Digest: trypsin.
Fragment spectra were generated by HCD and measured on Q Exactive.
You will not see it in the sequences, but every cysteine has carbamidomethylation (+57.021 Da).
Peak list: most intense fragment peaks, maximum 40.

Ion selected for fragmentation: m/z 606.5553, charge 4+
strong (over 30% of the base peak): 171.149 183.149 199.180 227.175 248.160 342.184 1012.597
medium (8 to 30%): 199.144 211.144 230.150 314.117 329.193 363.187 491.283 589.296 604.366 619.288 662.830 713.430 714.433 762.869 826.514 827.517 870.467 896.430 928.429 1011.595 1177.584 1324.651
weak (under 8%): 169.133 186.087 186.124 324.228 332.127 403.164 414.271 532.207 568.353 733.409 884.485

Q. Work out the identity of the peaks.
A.
248.160,y2 +TK
363.187,y3 +D
491.283,y4 +K
604.366,y5 +I
733.409,y6 +E
870.467,y7 +H
1177.584,y10 +SGY
589.296,y10^2
1324.651,y11 +F
662.830,y11^2
762.869,y13^2 +AE
928.429,y16^2 +PSM[Oxidation]
619.288,y16^3
227.175,b2 +LL
568.353,b5 +MPL
230.150,y2-18
896.430,y16-64^2
199.180,a2
183.149,PL-28 internal
211.144,PL internal
314.117,PSM[Oxidation]-18 internal
332.127,PSM[Oxidation] internal
342.184,LMP internal
403.164,PSM[Oxidation]A internal
532.207,PSM[Oxidation]AE internal

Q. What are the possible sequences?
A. LLMPLPSM[Oxidation]AEFSGYHEIKDTK [secure, 99%]
Probably co-isolated: VVGQLGTILGPR, 2+, precursor 605.37. Ions: b2 199.144, y3 329.193, y7 713.430, y8 826.514, y10 1011.595